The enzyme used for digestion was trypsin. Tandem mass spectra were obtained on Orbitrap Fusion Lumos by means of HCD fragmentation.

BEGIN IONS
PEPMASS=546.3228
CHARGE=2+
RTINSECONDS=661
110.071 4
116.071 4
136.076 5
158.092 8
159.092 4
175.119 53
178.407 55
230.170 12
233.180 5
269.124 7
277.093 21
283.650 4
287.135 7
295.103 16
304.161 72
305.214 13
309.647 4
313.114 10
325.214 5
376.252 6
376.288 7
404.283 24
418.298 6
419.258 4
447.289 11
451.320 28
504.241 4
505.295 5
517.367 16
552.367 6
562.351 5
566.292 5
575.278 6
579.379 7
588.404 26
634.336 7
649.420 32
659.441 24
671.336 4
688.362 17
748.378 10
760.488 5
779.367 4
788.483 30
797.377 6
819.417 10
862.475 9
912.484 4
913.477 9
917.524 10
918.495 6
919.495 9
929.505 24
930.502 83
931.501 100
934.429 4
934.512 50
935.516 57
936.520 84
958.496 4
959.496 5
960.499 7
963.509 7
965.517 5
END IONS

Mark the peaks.
175.119 (y1); 304.161 (y2); 504.241 (y4); 575.278 (y5); 688.362 (y6); 404.283 (b1); 517.367 (b2); 588.404 (b3); 659.441 (b4); 788.483 (b5); 917.524 (b6); 158.092 (y1-NH3); 287.135 (y2-NH3); 671.336 (y6-NH3); 376.288 (a1); 760.488 (a5); 305.214 (tag ion)

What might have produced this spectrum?
[TMTpro]-VLAAEER
Confidence: almost certain